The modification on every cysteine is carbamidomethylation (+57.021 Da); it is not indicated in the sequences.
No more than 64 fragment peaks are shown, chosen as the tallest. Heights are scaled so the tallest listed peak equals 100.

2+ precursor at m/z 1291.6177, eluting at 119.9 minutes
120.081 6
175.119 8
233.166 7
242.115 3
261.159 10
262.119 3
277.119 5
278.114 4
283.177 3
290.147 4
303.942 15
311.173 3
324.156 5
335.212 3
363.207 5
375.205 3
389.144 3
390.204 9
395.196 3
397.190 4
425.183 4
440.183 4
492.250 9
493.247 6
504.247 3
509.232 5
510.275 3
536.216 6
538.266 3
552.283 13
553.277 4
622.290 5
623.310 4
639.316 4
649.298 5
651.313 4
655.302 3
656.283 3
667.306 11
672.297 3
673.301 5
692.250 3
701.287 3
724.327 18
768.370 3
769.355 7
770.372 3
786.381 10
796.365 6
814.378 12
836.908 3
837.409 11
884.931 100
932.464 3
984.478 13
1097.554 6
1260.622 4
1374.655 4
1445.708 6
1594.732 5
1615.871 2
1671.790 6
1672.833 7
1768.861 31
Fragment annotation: y1 (175.119); y2 (290.147); y4 (552.283); y6 (724.327); y7 (837.409); y8 (984.478); y9 (1097.554); y10 (1260.622); y11 (1374.655); y12 (1445.708); y14 (1671.790); y15 (1768.861); y15^2 (884.931); b2 (261.159); b3 (390.204); b6 (667.306); b7 (814.378); b6-H2O (649.298); b7-H2O (796.365); a2 (233.166); a6 (639.316); a7 (786.381); internal-GGF (262.119); internal-FE (277.119); internal-NY (278.114); internal-PPE (324.156); internal-PPEA (395.196); internal-YGGF (425.183); internal-FEY (440.183); internal-PPEAN (509.232); internal-NYLF (538.266); internal-PPEANY (672.297); Imm-F (120.081)
ID: LFEYGGFPPEANYLFLGDYVDR
Est. probability: 99%
Other possibilities: n/a
Mods: none | Elemental formula: C124H168N26O35 | Explained intensity: 72% | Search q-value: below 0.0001 | Source protein: Serine/threonine-protein phosphatase PP1-beta catalytic subunit (Ppp1cb, P62141) | Residues: 74-95 | Species: Mus musculus | Neutral mass: 2581.221 Da | Stretches of unproven order: L1-F2, Y4-G6, P9-E10, G17-D18, Y19-V20

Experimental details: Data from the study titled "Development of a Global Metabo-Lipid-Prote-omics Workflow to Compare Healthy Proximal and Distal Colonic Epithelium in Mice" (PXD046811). The analysed material came from Mus musculus. Conditions of this sample: genotype: wild type; health: healthy. The proteins had been digested by trypsin. The measurements used Q Exactive HF-X as the mass spectrometer and HCD for fragmentation.